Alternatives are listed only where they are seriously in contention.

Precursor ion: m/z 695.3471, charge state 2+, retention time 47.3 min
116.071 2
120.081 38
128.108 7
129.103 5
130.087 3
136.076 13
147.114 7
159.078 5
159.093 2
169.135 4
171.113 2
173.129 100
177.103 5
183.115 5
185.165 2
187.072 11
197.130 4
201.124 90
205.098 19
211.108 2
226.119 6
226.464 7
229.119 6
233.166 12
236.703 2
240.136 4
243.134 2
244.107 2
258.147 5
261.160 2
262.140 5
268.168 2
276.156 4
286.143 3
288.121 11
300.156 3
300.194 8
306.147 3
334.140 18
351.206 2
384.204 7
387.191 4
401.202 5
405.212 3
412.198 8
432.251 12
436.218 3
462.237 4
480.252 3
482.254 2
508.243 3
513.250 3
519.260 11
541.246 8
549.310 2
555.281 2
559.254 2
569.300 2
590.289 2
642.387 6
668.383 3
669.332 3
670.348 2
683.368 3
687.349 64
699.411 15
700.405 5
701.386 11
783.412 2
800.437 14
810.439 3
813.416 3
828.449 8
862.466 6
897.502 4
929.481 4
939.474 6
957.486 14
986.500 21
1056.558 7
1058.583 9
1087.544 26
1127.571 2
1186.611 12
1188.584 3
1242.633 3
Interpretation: FGEVEEGPLGLDK (secure, 99%)
Molecular formula: C62H96N14O22 | Explained intensity: 24% | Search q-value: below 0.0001 | Precursor neutral mass: 1388.680 Da | Order taken from the database: P8-L9, G10-L11
What each peak is: 147.114: y1 | 262.140: y2 | 432.251: y4 | 642.387: y6 | 699.411: y7 | 828.449: y8 | 957.486: y9 | 1056.558: y10 | 1242.633: y12 | 205.098: b2 | 334.140: b3 | 129.103: y1-H2O | 130.087: y1-NH3 | 810.439: y8-H2O | 939.474: y9-H2O | 177.103: a2 | 306.147: a3 | 268.168: internal GPL | 286.143: internal GEV | 120.081: immonium F

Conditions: Peptides were generated by digestion with trypsin. The peptide ions were fragmented by HCD.